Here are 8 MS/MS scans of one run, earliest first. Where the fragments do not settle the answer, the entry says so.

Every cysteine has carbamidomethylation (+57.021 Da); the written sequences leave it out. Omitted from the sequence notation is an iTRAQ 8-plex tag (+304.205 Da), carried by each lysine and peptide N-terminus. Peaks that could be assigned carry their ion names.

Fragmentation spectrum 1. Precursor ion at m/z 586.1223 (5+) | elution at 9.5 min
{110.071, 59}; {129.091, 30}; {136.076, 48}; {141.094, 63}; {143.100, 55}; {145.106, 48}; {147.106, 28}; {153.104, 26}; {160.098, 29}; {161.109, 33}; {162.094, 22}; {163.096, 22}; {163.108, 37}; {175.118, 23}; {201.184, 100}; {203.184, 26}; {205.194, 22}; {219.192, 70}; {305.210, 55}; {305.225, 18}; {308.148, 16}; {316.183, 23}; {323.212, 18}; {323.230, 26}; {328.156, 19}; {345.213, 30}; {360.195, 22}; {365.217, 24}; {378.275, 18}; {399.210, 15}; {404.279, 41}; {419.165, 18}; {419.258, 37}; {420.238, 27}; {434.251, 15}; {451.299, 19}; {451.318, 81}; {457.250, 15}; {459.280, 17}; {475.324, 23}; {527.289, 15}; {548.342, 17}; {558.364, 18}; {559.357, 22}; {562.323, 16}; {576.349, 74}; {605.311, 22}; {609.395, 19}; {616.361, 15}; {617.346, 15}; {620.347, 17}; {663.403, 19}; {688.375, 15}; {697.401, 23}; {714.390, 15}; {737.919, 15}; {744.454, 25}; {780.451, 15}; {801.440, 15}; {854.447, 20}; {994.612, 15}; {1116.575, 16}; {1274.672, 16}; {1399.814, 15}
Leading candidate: no reliable match

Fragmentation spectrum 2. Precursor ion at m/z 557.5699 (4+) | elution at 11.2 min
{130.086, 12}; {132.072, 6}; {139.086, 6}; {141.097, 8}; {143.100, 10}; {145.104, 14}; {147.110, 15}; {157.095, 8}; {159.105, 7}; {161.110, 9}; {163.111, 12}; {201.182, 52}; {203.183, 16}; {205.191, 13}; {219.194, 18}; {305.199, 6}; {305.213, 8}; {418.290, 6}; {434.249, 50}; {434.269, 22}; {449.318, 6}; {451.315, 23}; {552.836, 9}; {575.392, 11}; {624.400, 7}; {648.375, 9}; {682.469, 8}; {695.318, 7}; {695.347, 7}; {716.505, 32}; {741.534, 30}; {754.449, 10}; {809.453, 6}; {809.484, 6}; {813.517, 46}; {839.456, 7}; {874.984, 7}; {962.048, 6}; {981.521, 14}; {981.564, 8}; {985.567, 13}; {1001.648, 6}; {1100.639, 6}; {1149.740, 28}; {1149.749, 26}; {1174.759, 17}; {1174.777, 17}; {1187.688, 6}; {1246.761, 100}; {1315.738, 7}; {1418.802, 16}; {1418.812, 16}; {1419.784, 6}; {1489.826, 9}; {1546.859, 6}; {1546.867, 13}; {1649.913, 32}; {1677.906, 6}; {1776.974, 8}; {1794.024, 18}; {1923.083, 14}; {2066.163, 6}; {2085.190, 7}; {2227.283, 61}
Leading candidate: none found

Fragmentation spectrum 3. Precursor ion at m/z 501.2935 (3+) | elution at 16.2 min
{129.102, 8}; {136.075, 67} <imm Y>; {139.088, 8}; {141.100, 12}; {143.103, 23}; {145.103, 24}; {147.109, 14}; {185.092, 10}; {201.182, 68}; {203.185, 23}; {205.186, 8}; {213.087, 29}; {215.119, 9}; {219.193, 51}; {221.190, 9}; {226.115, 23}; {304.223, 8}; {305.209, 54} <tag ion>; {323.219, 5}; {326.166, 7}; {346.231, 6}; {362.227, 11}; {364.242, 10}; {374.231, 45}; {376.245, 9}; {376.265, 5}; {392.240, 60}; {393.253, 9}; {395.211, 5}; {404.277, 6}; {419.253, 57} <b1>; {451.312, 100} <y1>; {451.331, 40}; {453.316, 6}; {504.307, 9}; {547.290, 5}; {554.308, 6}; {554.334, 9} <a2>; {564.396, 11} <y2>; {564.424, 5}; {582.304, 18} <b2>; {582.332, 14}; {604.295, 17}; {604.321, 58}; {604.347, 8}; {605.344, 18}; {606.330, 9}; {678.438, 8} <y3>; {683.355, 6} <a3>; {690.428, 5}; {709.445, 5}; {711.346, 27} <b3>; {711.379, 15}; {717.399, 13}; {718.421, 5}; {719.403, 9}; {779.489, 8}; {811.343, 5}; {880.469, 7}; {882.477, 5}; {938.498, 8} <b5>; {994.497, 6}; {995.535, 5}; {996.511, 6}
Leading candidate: NYEINLK 0.95
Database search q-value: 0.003
Likely also present: SPDIYNPQAGSLK, charge 4, m/z 500.28; its peaks: 604.321 (b3); 717.399 (b4); 779.489 (y5); 880.469 (b5); 994.497 (b6)

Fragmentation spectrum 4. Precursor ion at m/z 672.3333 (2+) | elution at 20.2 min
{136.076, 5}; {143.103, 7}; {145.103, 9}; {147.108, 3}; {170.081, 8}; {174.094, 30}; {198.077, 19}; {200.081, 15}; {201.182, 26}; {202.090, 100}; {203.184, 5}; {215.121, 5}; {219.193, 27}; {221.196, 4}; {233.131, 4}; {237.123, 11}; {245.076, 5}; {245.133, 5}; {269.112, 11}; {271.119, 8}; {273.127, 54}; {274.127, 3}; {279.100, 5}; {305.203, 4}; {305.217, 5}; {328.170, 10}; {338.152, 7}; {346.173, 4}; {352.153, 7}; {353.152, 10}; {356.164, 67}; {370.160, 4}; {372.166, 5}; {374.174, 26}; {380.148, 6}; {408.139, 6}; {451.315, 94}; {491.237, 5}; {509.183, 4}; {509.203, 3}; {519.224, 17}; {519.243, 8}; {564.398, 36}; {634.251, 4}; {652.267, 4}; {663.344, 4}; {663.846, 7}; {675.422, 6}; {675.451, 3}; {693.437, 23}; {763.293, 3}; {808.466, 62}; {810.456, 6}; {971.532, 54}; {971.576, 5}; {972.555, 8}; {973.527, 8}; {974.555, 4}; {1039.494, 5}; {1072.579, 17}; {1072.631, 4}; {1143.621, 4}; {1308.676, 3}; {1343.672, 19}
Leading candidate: no reliable match

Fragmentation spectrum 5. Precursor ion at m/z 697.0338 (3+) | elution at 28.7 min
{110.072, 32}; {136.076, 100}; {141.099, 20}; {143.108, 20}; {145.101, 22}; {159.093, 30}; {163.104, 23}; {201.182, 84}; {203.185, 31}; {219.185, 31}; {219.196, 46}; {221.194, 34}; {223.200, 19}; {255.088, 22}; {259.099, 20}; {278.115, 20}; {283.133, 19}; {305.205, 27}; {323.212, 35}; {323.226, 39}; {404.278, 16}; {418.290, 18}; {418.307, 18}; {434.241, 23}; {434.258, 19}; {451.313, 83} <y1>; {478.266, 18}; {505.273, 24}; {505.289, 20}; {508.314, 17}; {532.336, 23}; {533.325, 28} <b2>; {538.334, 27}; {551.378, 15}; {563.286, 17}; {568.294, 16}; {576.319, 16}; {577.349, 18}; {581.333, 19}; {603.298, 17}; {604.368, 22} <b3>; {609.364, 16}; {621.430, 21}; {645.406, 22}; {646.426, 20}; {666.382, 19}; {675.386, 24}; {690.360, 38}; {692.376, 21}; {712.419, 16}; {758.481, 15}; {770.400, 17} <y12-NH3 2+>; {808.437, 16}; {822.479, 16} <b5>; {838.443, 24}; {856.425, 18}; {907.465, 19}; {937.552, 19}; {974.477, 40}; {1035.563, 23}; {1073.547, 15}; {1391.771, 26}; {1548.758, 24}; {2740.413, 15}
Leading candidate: DIAFAQGTQESSVK 0.70

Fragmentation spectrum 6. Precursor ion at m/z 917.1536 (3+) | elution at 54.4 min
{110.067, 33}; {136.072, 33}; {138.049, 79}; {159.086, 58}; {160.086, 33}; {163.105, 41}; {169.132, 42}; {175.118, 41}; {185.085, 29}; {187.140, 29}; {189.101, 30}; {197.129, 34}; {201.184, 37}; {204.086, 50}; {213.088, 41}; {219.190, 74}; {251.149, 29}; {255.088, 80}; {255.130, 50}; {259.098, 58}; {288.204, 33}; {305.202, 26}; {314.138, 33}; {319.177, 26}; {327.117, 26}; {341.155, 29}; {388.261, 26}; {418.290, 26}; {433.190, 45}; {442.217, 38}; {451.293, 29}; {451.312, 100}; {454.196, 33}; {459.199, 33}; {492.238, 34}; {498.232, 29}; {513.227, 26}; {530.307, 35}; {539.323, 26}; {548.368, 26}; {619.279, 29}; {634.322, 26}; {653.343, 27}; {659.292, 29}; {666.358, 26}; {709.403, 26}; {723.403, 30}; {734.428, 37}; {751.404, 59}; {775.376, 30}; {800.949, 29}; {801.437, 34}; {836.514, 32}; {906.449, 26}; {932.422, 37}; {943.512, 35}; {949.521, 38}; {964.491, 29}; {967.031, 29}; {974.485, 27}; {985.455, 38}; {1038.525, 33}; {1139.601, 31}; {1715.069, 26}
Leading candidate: none found

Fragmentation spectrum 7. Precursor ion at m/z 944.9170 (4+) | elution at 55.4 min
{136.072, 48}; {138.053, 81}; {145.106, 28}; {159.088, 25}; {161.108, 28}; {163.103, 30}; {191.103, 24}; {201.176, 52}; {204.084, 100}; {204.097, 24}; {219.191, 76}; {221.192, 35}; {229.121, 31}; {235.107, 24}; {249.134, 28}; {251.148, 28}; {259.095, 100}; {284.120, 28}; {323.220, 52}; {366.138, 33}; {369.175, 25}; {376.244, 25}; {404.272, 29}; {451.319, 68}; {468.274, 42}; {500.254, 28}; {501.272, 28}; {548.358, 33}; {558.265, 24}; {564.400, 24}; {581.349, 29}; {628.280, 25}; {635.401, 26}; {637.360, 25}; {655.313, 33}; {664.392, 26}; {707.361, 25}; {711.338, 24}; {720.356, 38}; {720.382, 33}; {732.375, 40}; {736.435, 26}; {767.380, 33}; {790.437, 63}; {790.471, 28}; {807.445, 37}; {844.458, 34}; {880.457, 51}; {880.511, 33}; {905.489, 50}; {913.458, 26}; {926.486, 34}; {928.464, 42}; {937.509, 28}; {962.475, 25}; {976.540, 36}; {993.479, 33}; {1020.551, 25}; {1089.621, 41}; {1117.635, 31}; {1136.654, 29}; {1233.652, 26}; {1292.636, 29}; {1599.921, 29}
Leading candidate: unidentified

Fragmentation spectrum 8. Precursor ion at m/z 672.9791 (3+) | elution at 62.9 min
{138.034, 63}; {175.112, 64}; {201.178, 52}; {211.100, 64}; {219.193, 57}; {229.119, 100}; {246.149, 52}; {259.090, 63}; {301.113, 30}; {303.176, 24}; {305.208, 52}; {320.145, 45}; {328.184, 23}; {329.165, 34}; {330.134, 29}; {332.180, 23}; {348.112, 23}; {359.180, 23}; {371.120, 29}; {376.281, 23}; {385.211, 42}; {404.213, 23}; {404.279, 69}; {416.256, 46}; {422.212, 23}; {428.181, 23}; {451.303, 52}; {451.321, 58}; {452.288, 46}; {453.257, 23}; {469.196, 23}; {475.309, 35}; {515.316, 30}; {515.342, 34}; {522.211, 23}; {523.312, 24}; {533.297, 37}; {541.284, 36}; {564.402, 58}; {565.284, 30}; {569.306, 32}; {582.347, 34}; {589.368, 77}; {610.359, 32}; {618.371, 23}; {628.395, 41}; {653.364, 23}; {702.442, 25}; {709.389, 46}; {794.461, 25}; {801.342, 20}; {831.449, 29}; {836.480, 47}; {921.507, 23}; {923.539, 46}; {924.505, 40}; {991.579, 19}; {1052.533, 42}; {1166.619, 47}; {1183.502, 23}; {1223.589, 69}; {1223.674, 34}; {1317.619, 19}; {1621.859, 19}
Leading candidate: not identified

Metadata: Source species: Arachis hypogaea. Sample conditions: run type: fraction series; material: shell; extract: high-pH reversed-phase peptide fraction; itraq channels: mixed treatment conditions. Protein cleavage by trypsin. The instrument was TripleTOF 5600.